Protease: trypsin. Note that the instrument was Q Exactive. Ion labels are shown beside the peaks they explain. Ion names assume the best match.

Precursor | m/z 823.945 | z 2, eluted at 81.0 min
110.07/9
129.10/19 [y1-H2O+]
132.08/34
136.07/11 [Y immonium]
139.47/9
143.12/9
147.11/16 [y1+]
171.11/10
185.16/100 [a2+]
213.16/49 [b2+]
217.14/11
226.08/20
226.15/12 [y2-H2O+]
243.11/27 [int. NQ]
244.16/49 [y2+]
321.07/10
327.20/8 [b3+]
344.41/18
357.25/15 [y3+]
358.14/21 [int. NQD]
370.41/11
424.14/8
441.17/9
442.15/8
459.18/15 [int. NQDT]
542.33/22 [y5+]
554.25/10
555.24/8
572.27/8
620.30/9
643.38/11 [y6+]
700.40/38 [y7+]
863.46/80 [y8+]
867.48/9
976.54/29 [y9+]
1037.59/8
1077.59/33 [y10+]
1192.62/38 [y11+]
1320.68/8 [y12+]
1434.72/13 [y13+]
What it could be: {"LVNQDTLYGTGQLPK": "99%"}
Modified residues: none
Monoisotopic mass: 1645.8675 Da
Share of listed intensity explained: 74%
Bond coverage: 12 of 14
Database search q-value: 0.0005
Protein: Serine--tRNA ligase (serS, P0A8L3)
Peptide ends: one end was not made by the enzyme
Residues the ladder does not order: L1-V2, G11-Q12